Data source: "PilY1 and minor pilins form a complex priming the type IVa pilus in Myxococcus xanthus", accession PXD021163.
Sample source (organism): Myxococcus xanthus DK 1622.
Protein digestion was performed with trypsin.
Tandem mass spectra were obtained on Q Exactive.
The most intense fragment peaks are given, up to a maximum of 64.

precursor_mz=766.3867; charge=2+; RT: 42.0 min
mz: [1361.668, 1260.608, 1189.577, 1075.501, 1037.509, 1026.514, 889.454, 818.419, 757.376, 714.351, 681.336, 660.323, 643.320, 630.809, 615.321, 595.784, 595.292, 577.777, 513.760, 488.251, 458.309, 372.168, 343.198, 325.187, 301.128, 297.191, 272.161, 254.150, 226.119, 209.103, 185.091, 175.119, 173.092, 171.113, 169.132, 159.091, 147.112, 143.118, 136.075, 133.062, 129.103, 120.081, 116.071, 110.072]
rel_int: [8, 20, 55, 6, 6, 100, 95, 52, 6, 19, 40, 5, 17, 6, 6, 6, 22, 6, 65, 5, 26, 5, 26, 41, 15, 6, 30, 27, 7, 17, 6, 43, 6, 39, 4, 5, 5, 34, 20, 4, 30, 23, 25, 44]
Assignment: AVTAYHAC(+57.02)AEGLLR
Probability correct: 99%
Molecular formula: C66H106N20O20S | Calculated monoisotopic mass: 1530.7613 Da | Intensity explained: 86% | Precursor neutral mass: 1530.759 Da | Order taken from the database: A1-V2, C8-E10, G11-L13
Fragment ions: H immonium (110.07); Y immonium (136.08); a2 (143.12); b2 (171.11); internal TA (173.09); y1 (175.12); internal HA (209.10); b3-H2O (254.15); b3 (272.16); internal YH (301.13); b4-H2O (325.19); b4 (343.20); internal AYH (372.17); y4 (458.31); b5-H2O (488.25); y9^2+ (513.76); y10^2+ (595.29); a6 (615.32); y11^2+ (630.81); b6 (643.32); y12^2+ (681.34); b7 (714.35); p-H2O^2+ (757.38); y7 (818.42); y8 (889.45); y9 (1026.51); y10 (1189.58); y11 (1260.61); y12 (1361.67)